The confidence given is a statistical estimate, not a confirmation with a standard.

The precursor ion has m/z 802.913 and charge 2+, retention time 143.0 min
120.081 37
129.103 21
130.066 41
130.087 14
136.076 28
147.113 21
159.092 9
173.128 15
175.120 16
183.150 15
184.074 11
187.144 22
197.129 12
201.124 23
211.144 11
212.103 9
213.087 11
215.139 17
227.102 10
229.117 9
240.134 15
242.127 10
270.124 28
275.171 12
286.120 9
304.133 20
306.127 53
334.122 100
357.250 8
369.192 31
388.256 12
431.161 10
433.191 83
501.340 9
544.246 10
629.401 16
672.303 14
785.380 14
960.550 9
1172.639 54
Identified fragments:
- 147.113: y1 +K
- 275.171: y3 +GA
- 388.256: y4 +I
- 501.340: y5 +L
- 629.401: y7 +GA
- 960.550: y10 +SMI
- 1172.639: y12 +PD
- 334.122: b2 +M[Oxidation]W
- 433.191: b3 +V
- 129.103: y1-H2O
- 130.087: y1-NH3
- 201.124: y2-NH3
- 270.124: b2-CH4SO
- 369.192: b3-CH4SO
- 306.127: a2
- 197.129: internal VP
- 213.087: internal PD
- 431.161: internal PDSM
- 544.246: internal PDSMI
- 159.092: Imm-W
Candidate sequences:
1. M[Oxidation]WVPDSMIGALIGAK 99%
Modifications: oxidation on M1
Monoisotopic mass: 1603.8102 Da
Share of listed intensity explained: 62%
Bond coverage: 8 of 14
Protein match: K Homology domain-containing protein (imph-1, K8FE02)
Location: 571-585
Taxon: Caenorhabditis elegans
Observed mass: 1603.811 Da

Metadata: The study's record names Caenorhabditis elegans and Homo sapiens. The peptides come from proteins digested with trypsin. Note that the data were acquired on Q Exactive HF with HCD fragmentation.